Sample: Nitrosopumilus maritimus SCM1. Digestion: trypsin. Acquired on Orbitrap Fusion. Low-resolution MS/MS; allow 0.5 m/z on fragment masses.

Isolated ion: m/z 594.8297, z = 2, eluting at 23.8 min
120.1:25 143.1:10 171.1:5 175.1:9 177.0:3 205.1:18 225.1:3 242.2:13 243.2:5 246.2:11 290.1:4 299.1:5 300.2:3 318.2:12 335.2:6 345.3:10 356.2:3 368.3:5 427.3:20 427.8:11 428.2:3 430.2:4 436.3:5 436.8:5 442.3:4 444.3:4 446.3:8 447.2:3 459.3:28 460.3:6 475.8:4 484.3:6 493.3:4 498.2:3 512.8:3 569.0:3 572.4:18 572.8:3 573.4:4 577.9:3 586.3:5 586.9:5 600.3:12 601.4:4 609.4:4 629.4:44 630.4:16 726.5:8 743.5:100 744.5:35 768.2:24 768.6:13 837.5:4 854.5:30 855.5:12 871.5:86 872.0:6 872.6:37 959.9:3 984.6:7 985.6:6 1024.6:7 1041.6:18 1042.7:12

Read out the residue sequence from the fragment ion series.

Charge 2+ and m/z 594.8297 put the neutral mass of the precursor at 1187.645 Da.

y ions in order from the C-terminus, measured from water plus a proton (19.018):
y1 175.1: +156.1 = R
y2 246.2: +71.1 = A
y3 345.3: +99.1 = V
y4 459.3: +114.0 = N
y5 572.4: +113.1 = L/I
y6 629.4: +57.0 = G
y7 743.5: +114.1 = N
y8 871.5: +128.0 = K/Q
y9 984.6: +113.1 = L/I
y10 1041.6: +57.0 = G
Between the last y ion and the whole peptide (MH+): 147.1 = F

b series (read from the N-terminus; start 1.007, a proton):
b2 205.1: +204.1 = possibly F + G, or G + M(+15.99) (order not shown)
b3 318.2: +113.1 = L/I
b4 446.3: +128.1 = K/Q

The peptide FGIQNGLNVAR is the match, with a theoretical mass of 1187.641 Da. These steps cannot tell L from I or K from Q.

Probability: 0.99
Peak annotations: y1+ (175.1), a2+ (177.0), b2+ (205.1), y2+ (246.2), a3+ (290.1), b3+ (318.2), y3+ (345.3), y8++ (436.3), y4-NH3+ (442.3), b4+ (446.3), b4+ iso1 (447.2), y4+ (459.3), y4+ iso1 (460.3), y5+ (572.4), b6-NH3+ (600.3), b6-NH3+ iso1 (601.4), y6+ (629.4), y6+ iso1 (630.4), y7-NH3+ (726.5), y7+ (743.5), y7+ iso1 (744.5), y8-NH3+ (854.5), y8-NH3+ iso1 (855.5), y8+ (871.5), y9+ (984.6), y10-NH3+ (1024.6), y10+ (1041.6), y10+ iso1 (1042.7)